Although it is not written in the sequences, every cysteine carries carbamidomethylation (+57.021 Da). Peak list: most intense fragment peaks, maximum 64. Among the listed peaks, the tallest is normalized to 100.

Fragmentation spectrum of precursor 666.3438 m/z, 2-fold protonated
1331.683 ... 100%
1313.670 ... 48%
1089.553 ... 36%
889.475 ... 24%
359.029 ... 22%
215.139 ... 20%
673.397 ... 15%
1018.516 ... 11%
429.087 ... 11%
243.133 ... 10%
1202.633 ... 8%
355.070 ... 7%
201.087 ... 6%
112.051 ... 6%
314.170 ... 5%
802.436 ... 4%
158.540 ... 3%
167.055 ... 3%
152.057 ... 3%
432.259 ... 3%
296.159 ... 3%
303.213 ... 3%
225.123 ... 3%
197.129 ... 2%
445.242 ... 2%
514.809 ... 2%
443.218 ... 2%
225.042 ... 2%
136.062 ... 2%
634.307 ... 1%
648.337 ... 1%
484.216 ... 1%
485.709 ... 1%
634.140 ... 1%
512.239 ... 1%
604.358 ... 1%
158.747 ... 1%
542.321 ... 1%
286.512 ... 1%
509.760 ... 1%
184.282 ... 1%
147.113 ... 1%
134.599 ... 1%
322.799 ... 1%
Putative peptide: ELAESEGAIERK
Assignment confidence: 99%
Molecular formula: C55H94N16O22; Calculated monoisotopic mass: 1330.6729 Da; Precursor mass error: +0.1 ppm; Share of listed intensity explained: 66%; Cleavages seen: 9 of 11; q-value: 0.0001; Residues the ladder does not order: G7-I9
Peak labels: 147.113 y1, 215.139 a2, 225.123 b2-H2O, 243.133 b2, 296.159 b3-H2O, 303.213 y2, 314.170 b3, 432.259 y3, 443.218 b4, 445.242 y8 2+, 509.760 y9 2+, 512.239 b5-H2O, 673.397 y6, 802.436 y7, 889.475 y8, 1018.516 y9, 1089.553 y10, 1202.633 y11, 1331.683 prec

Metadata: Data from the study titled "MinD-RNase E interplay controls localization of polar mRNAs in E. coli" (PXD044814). The sample comes from Escherichia coli. The peptides come from proteins digested with trypsin. Mass spectrometer: Q Exactive Plus. The peak lists were processed by MaxQuant, which moves fragments of known charge to their 1+ m/z.